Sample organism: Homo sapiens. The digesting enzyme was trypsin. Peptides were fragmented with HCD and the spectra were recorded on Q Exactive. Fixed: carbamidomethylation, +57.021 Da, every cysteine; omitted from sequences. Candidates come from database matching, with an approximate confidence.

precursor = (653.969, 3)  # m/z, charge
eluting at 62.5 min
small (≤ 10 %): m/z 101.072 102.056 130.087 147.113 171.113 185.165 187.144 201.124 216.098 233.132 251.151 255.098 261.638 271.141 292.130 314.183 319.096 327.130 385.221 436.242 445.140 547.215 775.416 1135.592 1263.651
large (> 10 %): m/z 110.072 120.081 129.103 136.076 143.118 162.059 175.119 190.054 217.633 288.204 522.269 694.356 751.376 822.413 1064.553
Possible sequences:
#1 (ac)-M(ox)ESGAYGAAK(gg)AGGSFDLR	99%
Elemental formula: C82H126N24O30S
Monoisotopic mass: 1958.8792 Da
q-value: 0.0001
Taxon: Homo sapiens
Order taken from the database: S3-Y6, G7-A8, G13-D16
Annotated peaks: 175.119 y1 | 288.204 y2 | 694.356 y6 | 751.376 y7 | 822.413 y8 | 1064.553 y9 | 1135.592 y10 | 1263.651 y12 | 190.054 b1 | 319.096 b2 | 385.221 y3-18 | 255.098 b2-64 | 445.140 b4-18 | 162.059 a1 | 216.098 int(SGA) | 292.130 int(GAY) | 314.183 int(AK(gg)) | 102.056 imm. E | 120.081 imm. F | 136.076 imm. Y